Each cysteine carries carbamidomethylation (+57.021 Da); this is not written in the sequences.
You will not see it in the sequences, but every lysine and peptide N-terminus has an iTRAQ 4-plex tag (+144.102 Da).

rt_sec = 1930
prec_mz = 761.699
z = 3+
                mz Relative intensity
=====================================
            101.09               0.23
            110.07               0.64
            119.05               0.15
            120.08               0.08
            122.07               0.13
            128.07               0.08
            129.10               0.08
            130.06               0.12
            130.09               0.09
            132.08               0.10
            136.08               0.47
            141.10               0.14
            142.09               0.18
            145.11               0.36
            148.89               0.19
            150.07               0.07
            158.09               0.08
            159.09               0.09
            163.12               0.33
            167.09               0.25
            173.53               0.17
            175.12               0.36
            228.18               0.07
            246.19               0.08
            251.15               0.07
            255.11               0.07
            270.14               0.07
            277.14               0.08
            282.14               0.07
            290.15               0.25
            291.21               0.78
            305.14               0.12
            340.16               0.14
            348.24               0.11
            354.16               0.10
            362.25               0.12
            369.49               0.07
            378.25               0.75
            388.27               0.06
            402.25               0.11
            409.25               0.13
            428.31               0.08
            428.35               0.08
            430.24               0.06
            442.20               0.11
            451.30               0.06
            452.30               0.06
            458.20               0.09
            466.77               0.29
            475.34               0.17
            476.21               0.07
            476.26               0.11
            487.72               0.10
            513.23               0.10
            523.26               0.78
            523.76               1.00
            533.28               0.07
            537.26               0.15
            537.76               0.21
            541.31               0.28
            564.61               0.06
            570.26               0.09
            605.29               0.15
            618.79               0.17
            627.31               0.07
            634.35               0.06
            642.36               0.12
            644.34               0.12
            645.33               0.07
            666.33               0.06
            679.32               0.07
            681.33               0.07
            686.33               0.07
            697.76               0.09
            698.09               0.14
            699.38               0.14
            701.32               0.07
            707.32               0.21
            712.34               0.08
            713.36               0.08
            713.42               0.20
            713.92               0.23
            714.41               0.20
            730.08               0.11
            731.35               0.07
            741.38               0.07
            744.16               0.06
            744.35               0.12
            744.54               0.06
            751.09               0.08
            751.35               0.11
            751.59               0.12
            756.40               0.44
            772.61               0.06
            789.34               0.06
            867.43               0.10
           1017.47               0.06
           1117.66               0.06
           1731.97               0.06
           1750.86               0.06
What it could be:
- CHAGHLN[Ammonia-loss]GVYYQGGTYSK	0.70
- something else	0.30
Precursor neutral mass: 2282.075 Da
Ion assignments:
291.21,y1
378.25,y2
110.07,immonium H
136.08,immonium Y
756.40,y6
145.11,intact tag
541.31,y3
707.32,b5
618.79,b10^2+
537.26,b9^2+
699.38,y5
642.36,y4
305.14,b1
442.20,b2
867.43,y7-NH3
487.72,b8^2+
354.16,b5^2+
513.23,b3
570.26,b4
277.14,a1
679.32,a5

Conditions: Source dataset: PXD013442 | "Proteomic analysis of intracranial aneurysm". The sample material stems from Homo sapiens. Experimental condition: material: brain vessel tissue; groups in itraq mix: control and three intracranial aneurysm subgroups (pooled). Digestion enzyme: trypsin. MS2 spectra: HCD, acquired on LTQ Orbitrap.